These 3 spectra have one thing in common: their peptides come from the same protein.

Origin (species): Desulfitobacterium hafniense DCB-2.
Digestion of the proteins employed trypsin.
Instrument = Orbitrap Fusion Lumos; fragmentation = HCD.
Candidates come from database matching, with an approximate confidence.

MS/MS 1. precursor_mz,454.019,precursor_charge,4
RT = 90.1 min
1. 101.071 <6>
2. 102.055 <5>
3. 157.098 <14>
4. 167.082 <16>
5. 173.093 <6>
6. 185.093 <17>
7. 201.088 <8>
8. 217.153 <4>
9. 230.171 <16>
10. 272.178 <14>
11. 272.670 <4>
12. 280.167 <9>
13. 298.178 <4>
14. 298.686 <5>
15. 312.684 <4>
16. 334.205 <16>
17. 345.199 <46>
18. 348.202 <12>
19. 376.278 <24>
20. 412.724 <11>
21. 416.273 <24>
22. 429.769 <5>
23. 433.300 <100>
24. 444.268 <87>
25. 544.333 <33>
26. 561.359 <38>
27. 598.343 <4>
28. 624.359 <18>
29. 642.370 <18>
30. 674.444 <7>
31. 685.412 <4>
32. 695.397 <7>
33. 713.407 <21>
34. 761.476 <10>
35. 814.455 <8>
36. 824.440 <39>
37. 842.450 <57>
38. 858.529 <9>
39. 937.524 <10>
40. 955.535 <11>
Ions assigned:
ion	m/z
y(2)	433.300
b(2)	444.268
b(6)	842.450
b(1)	345.199
b(6)-H2O	824.440
y(3)	561.359
y(3)-NH3	544.333
a(2)	416.273
y(1)	376.278
b(5)	713.407
b(4)-H2O	624.359
b(4)	642.370
internal-PS	185.093
internal-PS-H2O	167.082
tag ion	230.171
internal-PS-CO	157.098
b(7)	955.535
y(5)	761.476
b(7)-H2O	937.524
y(6)	858.529
internal-VPT-H2O	280.167
a(6)	814.455
internal-AE	201.088
y(4)	674.444
b(5)-H2O	695.397
imm Q	101.071
internal-TA	173.093
y(6)²⁺	429.769
imm E	102.055
internal-VPT	298.178
y(2)²⁺	217.153
a(5)	685.412
y(3)-NH3²⁺	272.670
Peptide: [TMT6plex]-DVPTAEIPSLQGK[TMT6plex] - near certain

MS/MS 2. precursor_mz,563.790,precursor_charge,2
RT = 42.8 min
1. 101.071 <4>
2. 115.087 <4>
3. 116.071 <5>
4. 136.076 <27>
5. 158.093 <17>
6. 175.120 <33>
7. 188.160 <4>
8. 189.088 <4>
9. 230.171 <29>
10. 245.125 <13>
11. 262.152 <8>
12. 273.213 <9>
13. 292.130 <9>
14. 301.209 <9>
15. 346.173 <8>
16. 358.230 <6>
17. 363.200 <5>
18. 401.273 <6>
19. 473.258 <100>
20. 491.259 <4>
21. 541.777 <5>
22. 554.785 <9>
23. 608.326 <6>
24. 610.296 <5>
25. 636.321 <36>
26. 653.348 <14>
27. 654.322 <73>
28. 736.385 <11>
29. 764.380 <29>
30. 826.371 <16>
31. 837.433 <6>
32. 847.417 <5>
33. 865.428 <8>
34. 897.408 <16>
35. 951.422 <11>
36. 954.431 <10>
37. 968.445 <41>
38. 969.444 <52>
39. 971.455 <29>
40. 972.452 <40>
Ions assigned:
ion	m/z
b(3)	473.258
y(5)	654.322
b(4)	636.321
y(1)	175.120
tag ion	230.171
b(5)	764.380
imm Y	136.076
y(1)-NH3	158.093
y(7)	826.371
y(2)-NH3	245.125
a(5)	736.385
prec-H2O²⁺	554.785
b(1)	301.209
internal-YQ	292.130
a(1)	273.213
y(3)-NH3	346.173
b(6)	865.428
y(2)	262.152
a(6)	837.433
b(2)	358.230
a(4)	608.326
b(6)-H2O	847.417
y(3)	363.200
imm Q	101.071
internal-TS	189.088
y(4)	491.259
Peptide: [TMT6plex]-AGDYQTSR - near certain

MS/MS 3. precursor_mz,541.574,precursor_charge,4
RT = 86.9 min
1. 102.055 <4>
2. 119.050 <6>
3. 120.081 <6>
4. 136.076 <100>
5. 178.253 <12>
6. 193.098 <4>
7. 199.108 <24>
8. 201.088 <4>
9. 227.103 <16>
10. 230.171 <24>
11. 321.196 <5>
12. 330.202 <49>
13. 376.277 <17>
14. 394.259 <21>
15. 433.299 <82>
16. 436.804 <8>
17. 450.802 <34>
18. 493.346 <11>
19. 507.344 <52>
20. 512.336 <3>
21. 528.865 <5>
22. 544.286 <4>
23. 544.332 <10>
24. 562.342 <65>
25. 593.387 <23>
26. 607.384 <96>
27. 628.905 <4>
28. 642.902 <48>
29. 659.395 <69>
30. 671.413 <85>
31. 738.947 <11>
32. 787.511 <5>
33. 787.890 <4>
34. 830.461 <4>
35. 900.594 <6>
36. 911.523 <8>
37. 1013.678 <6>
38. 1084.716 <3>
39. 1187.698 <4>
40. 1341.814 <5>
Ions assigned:
ion	m/z
imm Y	136.076
b(7)²⁺	607.384
b(9)²⁺	671.413
y(2)	433.299
y(4)	659.395
y(3)	562.342
b(5)²⁺	507.344
y(4)²⁺	330.202
b(8)²⁺	642.902
b(4)²⁺	450.802
internal-PE-CO	199.108
tag ion	230.171
b(3)²⁺	394.259
y(1)	376.277
internal-PE	227.103
y(3)-H2O	544.332
b(4)	900.594
b(5)	1013.678
y(4)-H2O²⁺	321.196
b(3)	787.511
b(9)	1341.814
imm E	102.055
internal-AE	201.088
b(6)	1084.716
Peptide: [TMT6plex]-AK[TMT6plex]ELLAEAGYPEGK[TMT6plex] - near certain

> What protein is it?
Extracellular solute-binding protein family 5 (Dhaf_3016, B8FZX8).

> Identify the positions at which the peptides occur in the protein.
DVPTAEIPSLQGK (270-282), AKELLAEAGYPEGK (374-387), AGDYQTSR (436-443).

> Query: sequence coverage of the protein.
35 of 545 amino acid residues (6%).